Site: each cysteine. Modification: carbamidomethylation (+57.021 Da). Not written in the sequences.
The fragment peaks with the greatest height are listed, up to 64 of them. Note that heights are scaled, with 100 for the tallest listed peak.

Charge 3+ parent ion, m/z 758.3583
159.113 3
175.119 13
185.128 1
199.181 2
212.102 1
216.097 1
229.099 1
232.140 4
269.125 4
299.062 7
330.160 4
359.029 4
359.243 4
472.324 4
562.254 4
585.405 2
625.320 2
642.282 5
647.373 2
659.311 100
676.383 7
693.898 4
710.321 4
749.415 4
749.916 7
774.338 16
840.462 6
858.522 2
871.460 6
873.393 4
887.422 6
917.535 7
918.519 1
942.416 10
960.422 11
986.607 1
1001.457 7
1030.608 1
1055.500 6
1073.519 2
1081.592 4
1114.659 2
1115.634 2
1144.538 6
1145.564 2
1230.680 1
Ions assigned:
175.12 → y1 +R
232.14 → y2 +G
562.25 → y5 +NSE
659.31 → y6 +P
330.16 → y6++
774.34 → y7 +D
887.42 → y8 +L
1001.46 → y9 +N
710.32 → b6
873.39 → b7 +Y
960.42 → b8 +S
1073.52 → b9 +L
1144.54 → b10 +A
216.10 → y4-NH3++
642.28 → y6-NH3
942.42 → b8-H2O
1055.50 → b9-H2O
199.18 → a2
185.13 → LA internal
212.10 → PN internal
ID: ILCEHGYSLAQNLDPNSEGR (0.99)
Mass error: -0.5 ppm | Share of listed intensity explained: 69% | Bonds covered: 12 of 19 | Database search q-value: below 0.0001

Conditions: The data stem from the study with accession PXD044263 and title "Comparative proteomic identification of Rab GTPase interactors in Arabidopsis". Species sampled: Arabidopsis thaliana. Digested with trypsin. Data were collected on Q Exactive.